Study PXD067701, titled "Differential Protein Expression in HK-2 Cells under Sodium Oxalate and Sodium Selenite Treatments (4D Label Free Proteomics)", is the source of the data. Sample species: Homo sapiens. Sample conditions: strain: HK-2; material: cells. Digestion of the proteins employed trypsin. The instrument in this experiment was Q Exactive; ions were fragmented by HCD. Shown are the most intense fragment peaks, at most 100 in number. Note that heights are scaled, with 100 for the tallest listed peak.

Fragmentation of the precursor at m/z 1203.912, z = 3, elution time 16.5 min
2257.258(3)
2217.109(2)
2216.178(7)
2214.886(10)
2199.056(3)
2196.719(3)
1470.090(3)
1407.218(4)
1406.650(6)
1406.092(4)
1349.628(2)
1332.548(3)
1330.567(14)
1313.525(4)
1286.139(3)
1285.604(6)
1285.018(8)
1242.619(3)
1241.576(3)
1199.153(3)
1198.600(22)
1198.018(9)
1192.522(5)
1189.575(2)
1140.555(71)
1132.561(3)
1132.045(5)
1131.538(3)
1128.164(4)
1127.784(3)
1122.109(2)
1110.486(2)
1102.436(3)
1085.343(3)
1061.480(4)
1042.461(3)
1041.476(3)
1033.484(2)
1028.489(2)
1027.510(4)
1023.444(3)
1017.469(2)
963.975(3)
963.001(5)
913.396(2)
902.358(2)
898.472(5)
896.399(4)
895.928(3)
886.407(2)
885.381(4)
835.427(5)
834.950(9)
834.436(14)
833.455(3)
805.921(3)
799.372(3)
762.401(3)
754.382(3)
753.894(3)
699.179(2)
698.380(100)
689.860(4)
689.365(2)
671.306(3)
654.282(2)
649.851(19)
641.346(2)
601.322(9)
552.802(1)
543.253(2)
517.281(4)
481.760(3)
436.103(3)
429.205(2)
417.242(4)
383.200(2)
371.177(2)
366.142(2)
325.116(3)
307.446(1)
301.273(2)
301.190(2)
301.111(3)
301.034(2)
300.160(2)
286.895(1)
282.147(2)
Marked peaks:
  833.455 y7
  417.242 y7^2+
  481.760 y8^2+ +E
  517.281 y9^2+ +A
  552.802 y10^2+ +A
  601.322 y11^2+ +P
  649.851 y12^2+ +P
  698.380 y13^2+ +P
  762.401 y14^2+ +Q
  805.921 y15^2+ +S
  834.436 y16^2+ +G
  898.472 y17^2+ +K
  963.001 y18^2+ +E
  1027.510 y19^2+ +E
  1140.555 y21^2+ +PE
  1241.576 y23^2+ +SD
  300.160 b3 +EVA
  429.205 b4 +E
  543.253 b5 +N
  671.306 b6 +Q
  799.372 b7 +Q
  913.396 b8 +N
  1041.476 b9 +Q
  1330.567 b12 +SSD
  641.346 y12-NH3^2+
  689.365 y13-H2O^2+
  689.860 y13-NH3^2+
  753.894 y14-NH3^2+
  1131.538 y21-H2O^2+
  1132.045 y21-NH3^2+
  1189.575 y22-NH3^2+
  282.147 b3-H2O
  654.282 b6-NH3
  896.399 b8-NH3
  1023.444 b9-H2O
  1110.486 b10-H2O
  1313.525 b12-NH3
Best hit: EVAENQQNQSSDPEEEKGSQPPPAAESQSSLRR 99%
Monoisotopic mass: 3608.6575 Da; Matched intensity: 62%; Cleavages seen: 22 of 32; Species: Homo sapiens; Precursor neutral mass: 3608.714 Da; Residues the ladder does not order: E1-A3, S11-D12, P13-E14, S27-R33